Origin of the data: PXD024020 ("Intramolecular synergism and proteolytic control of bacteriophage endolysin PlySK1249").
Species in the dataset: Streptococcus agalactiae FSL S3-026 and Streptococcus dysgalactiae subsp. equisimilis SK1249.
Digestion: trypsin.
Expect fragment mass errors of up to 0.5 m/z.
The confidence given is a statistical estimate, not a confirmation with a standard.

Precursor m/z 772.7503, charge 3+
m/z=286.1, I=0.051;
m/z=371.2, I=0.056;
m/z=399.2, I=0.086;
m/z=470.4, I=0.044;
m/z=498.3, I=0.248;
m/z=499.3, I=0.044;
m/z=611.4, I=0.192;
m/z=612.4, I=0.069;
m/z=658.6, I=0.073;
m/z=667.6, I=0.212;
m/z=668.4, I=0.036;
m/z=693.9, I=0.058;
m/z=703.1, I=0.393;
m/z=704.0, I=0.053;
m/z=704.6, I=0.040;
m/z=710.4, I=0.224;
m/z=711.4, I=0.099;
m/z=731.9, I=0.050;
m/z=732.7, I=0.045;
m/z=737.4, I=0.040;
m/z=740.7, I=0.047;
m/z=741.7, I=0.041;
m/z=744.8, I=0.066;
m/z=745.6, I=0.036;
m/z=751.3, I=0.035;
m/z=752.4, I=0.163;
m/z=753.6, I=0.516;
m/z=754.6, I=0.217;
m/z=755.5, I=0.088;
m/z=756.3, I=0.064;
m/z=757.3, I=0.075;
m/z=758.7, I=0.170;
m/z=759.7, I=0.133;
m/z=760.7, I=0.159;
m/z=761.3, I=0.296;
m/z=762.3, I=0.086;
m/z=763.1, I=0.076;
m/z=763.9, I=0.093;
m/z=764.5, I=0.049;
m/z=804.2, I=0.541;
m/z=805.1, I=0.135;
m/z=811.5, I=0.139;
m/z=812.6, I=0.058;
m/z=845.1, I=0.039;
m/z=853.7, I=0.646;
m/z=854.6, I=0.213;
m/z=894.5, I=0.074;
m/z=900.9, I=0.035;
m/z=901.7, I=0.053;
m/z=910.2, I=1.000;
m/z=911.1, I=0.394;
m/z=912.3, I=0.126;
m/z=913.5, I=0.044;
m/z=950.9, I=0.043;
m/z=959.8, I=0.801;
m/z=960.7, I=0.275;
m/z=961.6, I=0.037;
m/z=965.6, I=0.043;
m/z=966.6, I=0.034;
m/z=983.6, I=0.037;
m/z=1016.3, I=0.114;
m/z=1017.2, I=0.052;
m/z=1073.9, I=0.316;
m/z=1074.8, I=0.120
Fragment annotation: 667.6 is y11++ | 703.1 is y12++ +A | 753.6 is y13++ +T | 804.2 is y14++ +T | 853.7 is y15++ +V | 910.2 is y16++ +I | 959.8 is y17++ +V | 1016.3 is y18++ +I | 1073.9 is y19++ +D | 286.1 is b3 +GLD | 399.2 is b4 +I | 498.3 is b5 +V | 611.4 is b6 +I | 710.4 is b7 +V | 811.5 is b8 +T | 983.6 is b10 +TA | 894.5 is b9-H2O | 965.6 is b10-H2O | 499.3 is b5 isotope | 612.4 is b6 isotope | 711.4 is b7 isotope | 812.6 is b8 isotope | 966.6 is b10-H2O isotope
Suggested sequence: GLDIVIVTTANTDEESRELLK
Certainty: near certain, 99%
Could also be: none close
Modifications: none; Chemical formula: C99H170N26O37; Monoisotopic mass: 2315.2220 Da; Bonds covered: 9 of 20; Neutral mass: 2315.229 Da; Stretches of unproven order: G1-L2, N11-K21